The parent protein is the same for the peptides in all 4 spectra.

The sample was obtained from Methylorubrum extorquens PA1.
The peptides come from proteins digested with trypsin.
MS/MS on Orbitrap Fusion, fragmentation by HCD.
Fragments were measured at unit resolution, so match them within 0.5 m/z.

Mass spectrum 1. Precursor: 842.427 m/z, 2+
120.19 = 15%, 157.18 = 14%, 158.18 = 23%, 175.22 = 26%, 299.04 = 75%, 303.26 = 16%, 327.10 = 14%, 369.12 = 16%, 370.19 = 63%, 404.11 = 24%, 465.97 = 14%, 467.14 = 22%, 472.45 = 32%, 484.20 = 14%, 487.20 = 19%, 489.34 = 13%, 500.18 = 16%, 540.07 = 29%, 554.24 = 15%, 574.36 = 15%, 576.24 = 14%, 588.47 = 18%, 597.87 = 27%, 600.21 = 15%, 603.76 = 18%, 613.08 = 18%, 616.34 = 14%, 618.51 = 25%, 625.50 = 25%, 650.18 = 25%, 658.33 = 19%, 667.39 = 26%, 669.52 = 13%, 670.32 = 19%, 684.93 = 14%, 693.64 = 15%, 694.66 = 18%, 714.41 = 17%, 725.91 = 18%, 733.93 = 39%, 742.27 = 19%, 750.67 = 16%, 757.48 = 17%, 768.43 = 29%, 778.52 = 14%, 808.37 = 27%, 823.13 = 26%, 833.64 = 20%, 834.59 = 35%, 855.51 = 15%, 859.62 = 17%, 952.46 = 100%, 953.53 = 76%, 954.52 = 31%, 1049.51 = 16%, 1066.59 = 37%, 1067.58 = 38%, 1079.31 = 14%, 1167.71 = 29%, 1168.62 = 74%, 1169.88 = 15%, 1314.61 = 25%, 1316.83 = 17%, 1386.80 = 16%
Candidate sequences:
1. ALNAFTNPSTNSYKR | 0.99
Identified fragments: imm(F) 120.19; a2 or y1-H2O 157.18; y1-NH3 158.18; y1 175.22; b3 299.04; y2 303.26; b4 370.19; a5 489.34; b5-NH3 500.18; b6-H2O 600.21; b6 618.51; y5 667.39; y12²⁺ 693.64; b7-H2O 714.41; y13²⁺ 750.67; y6 768.43; parent-H2O²⁺ 833.64; y7 855.51; y8 952.46; y8 M+1 953.53; y9-NH3 1049.51; y9 1066.59; y10 1167.71; y11 1314.61

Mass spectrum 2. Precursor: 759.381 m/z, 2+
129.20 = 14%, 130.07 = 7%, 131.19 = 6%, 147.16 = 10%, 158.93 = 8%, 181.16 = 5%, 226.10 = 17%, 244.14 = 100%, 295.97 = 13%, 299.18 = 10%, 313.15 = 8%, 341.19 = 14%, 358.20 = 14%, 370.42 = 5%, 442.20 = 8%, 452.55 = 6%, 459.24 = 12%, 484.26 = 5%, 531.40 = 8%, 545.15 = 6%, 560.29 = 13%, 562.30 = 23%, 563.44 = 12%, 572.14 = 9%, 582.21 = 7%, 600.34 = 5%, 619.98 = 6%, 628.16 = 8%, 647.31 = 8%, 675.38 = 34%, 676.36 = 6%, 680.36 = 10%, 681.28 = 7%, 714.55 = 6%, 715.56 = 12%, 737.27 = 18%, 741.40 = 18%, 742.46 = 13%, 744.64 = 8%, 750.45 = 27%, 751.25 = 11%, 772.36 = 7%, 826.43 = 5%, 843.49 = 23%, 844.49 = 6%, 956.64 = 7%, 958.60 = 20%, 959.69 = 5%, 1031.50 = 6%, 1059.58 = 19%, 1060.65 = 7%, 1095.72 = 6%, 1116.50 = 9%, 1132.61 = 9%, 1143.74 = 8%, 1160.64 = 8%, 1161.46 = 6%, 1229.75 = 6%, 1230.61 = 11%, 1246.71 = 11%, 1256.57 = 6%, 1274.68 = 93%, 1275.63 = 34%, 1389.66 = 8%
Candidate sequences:
1. SASC(cam)RIPWTTNPK | 0.99
Identified fragments: y1-H2O 129.20; y1 147.16; y2 244.14; y3-NH3 341.19; y3 358.20; y4-NH3 442.20; y4 459.24; b5-NH3 545.15; y5 560.29; b5 562.30; b6 675.38; b6 M+1 676.36; y11²⁺ 680.36; parent-H2O²⁺ 750.45; b7 772.36; y7-NH3 826.43; y7 843.49; y7 M+1 844.49; y8 956.64; b8 958.60; b8 M+1 959.69; a9 1031.50; b9 1059.58; b9 M+1 1060.65; y9-NH3 1095.72; a10 1132.61; b10 1160.64; b10 M+1 1161.46; b11-H2O 1256.57; b11 1274.68; b11 M+1 1275.63

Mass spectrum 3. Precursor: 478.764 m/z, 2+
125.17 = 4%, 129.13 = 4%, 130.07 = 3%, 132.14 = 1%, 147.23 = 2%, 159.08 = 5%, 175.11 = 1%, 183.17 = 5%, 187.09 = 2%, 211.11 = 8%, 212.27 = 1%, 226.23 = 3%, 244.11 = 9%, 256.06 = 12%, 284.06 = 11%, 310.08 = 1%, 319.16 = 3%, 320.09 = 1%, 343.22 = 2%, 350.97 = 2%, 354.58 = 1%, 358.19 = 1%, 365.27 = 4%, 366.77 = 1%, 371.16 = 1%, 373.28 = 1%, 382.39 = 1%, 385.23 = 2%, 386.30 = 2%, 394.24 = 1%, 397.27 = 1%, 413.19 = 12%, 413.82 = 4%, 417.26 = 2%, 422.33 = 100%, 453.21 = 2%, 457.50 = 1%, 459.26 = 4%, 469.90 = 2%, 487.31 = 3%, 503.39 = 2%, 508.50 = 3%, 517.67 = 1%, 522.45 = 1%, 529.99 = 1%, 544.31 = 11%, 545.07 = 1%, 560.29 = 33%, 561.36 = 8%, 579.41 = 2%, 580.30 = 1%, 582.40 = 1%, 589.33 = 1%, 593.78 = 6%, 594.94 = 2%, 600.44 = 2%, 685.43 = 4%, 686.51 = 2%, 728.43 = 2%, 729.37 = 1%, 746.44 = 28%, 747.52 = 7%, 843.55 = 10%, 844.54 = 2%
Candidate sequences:
1. IPWTTNPK | 0.99
Identified fragments: y1-H2O 129.13; imm(W) 159.08; a2 183.17; b2 211.11; y2-H2O 226.23; y2 244.11; y7-H2O²⁺ 413.19; y7²⁺ 422.33; y4 459.26; y5 560.29; y5 M+1 561.36; a6 685.43; y6-H2O 728.43; y6 746.44; y6 M+1 747.52; y7 843.55; y7 M+1 844.54

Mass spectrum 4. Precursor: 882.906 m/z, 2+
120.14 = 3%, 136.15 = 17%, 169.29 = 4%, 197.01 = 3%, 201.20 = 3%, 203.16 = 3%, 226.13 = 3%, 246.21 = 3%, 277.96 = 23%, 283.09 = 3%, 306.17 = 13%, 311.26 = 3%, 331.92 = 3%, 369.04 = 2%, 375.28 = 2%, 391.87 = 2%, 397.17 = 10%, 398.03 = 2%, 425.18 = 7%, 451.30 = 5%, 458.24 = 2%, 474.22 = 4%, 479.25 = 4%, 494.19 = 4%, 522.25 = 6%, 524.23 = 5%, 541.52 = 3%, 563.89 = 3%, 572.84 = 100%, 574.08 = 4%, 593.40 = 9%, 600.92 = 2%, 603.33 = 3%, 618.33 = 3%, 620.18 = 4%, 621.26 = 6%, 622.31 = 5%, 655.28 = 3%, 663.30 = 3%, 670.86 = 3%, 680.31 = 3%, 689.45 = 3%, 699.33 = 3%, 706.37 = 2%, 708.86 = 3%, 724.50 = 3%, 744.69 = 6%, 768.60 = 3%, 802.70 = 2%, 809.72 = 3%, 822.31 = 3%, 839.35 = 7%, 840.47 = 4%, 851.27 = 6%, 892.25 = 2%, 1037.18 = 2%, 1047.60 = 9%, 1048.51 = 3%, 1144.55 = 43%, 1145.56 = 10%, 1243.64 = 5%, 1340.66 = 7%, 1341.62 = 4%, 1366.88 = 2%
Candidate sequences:
1. GGYFPVPPQDSAQDMR | 0.99
Identified fragments: imm(F) 120.14; imm(Y) 136.15; b3 277.96; y2 306.17; a4 397.17; b4 425.18; a5 494.19; b5 522.25; y9²⁺ 524.23; y10²⁺ 572.84; a6 593.40; y5 620.18; b6 621.26; y12²⁺ 670.86; y7 822.31; y9 1047.60; y9 M+1 1048.51; y10 1144.55; b11 1145.56; y11 1243.64; y12 1340.66; y12 M+1 1341.62

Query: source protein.
Glutamine synthetase (glnA, A0A1S1P5A7).

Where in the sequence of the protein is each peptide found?
GGYFPVPPQDSAQDMR (179-194), ALNAFTNPSTNSYKR (308-322), SASCRIPWTTNPK (341-353), IPWTTNPK (346-353).

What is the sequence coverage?
9% of the protein: 44 of 469 residues.